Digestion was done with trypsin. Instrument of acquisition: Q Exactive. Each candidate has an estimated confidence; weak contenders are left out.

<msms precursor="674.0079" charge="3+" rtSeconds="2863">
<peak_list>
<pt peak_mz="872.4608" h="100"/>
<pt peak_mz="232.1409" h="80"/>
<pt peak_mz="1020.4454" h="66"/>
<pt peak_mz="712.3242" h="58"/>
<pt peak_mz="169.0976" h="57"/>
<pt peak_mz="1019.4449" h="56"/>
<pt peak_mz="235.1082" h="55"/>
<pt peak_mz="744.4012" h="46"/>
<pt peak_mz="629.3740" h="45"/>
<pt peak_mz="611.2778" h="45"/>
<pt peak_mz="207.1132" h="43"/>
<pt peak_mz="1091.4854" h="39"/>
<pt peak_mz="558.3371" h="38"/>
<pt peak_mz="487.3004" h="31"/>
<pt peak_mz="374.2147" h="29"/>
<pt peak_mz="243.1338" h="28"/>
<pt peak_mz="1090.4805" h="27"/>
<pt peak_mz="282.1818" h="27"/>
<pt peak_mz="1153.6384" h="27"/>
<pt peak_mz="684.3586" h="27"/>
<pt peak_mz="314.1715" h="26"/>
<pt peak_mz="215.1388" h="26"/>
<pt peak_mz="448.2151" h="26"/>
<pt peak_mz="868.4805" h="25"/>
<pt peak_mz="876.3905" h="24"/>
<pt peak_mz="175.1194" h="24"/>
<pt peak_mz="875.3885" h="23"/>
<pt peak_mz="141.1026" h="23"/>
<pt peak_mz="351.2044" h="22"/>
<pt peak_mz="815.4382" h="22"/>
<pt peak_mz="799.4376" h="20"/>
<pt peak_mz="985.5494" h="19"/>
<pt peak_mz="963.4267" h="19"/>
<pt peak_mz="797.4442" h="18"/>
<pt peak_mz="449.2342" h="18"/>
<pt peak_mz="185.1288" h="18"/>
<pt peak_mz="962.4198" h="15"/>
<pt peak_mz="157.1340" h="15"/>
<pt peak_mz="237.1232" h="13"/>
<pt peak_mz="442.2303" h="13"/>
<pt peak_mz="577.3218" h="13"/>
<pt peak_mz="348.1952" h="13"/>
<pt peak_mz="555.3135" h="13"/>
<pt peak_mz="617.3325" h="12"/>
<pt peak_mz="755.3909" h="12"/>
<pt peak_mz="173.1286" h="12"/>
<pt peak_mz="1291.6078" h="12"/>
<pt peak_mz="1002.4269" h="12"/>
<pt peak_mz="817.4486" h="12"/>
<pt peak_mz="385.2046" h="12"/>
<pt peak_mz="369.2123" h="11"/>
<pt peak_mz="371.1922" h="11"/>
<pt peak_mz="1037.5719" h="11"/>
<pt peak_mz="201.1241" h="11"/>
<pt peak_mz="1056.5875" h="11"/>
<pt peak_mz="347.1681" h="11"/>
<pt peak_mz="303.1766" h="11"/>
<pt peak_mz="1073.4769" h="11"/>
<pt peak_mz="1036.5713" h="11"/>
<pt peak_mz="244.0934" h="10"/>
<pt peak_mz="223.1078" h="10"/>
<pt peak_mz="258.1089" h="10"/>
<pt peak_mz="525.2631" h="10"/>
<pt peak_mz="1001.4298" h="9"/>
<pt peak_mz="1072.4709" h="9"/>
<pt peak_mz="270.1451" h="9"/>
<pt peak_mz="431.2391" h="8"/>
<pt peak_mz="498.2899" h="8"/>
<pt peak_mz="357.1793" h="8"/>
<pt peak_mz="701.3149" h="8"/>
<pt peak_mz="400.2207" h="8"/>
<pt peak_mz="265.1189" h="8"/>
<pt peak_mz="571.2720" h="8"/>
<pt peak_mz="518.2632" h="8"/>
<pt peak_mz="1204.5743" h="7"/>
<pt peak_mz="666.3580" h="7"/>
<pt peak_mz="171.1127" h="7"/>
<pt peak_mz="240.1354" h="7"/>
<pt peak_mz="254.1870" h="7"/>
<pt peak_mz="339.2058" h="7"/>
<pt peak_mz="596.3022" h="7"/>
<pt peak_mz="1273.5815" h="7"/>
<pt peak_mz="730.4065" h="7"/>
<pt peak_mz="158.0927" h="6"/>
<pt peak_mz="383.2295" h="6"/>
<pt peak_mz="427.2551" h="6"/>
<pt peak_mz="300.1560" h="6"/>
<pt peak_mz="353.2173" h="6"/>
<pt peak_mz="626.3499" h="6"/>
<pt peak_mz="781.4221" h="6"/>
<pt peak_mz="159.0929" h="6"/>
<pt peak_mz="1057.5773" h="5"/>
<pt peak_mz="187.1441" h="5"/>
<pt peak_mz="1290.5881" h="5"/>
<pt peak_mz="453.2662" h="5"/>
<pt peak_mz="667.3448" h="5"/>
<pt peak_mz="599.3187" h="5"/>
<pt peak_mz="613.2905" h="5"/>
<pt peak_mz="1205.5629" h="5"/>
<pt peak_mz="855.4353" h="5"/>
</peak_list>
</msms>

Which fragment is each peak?
175.12	y1
232.14	y2
347.17	y3
448.22	y4
611.28	y5
712.32	y6
875.39	y7
962.42	y8
1019.44	y9
1090.48	y10
1290.59	y12
235.11	b2
348.20	b3
449.23	b4
617.33	b6
730.41	b7
817.45	b8
158.09	y1-NH3
1001.43	y9-H2O
1002.43	y9-NH3
1072.47	y10-H2O
1273.58	y12-NH3
599.32	b6-H2O
799.44	b8-H2O
207.11	a2
270.15	int. TPA
282.18	int. PAL
369.21	int. PALS
383.23	int. ALTP
876.39	y7 iso1
1020.45	y9 iso1
1073.48	y10-H2O iso1

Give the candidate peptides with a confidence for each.
YALTPALSLAGSYTYTDGR [near certain, 99%]